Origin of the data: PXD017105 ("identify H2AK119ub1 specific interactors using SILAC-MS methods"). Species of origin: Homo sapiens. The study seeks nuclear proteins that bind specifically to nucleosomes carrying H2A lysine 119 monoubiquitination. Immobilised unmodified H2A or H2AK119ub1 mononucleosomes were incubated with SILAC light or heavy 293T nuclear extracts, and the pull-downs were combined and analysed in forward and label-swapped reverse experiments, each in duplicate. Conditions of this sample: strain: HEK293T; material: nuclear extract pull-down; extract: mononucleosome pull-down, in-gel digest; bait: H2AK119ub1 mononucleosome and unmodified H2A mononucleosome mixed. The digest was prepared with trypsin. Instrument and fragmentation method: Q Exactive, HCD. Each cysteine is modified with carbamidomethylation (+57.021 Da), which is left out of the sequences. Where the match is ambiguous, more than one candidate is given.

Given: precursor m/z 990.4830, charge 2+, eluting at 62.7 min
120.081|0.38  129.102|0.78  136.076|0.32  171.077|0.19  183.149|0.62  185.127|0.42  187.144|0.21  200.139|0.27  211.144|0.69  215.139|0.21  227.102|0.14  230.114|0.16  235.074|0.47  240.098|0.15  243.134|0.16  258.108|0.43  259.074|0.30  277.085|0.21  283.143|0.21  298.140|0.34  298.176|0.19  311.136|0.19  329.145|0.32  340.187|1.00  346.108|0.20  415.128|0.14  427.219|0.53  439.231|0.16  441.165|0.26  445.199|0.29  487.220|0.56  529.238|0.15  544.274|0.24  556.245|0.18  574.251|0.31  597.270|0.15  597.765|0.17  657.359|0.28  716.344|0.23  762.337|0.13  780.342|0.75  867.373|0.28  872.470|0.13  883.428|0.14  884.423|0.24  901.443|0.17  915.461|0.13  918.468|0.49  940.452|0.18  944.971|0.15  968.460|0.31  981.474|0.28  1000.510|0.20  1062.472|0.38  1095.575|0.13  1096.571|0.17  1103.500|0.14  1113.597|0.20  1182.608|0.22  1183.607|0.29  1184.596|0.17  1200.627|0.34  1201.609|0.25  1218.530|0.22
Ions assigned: Imm-F at 120.08, a2 at 230.11, b2-18 at 240.10, b2 at 258.11, int(PEA) at 298.14, int(LSP) at 298.18, b3-18 at 311.14, b3 at 329.15, int(PLE) at 340.19, int(SPLE) at 427.22, b4-18 at 439.23, y4 at 441.17, int(PLEM(ox)) at 487.22, int(PEAFV) at 544.27, int(PLEM(ox)S) at 574.25, int(PEAFVL) at 657.36, y7-64 at 716.34, y7-18 at 762.34, y7 at 780.34, y8 at 867.37, b8-18 at 883.43, b8-17 at 884.42, b8 at 901.44, p-18(2+) at 981.47, b9 at 1000.51, b10-18 at 1095.58, b10-17 at 1096.57, b10 at 1113.60, b11-18 at 1182.61, b11-17 at 1183.61, b11 at 1200.63
Peptide matches: {"QEAKPEAFVLSPLEM(ox)SST": "90%"}
Elemental formula: C86H138N20O31S
Mass error: -2.2 ppm
Matched intensity: 51%
Cleavages seen: 7 of 17
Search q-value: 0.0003
Source protein: Mediator of DNA damage checkpoint protein 1 (MDC1, Q14676)
Residues: 2072-2089
Organism: Homo sapiens
Observed mass: 1978.951 Da
Residues the ladder does not order: Q1-E2, K4-F8, P12-E14, M15-T18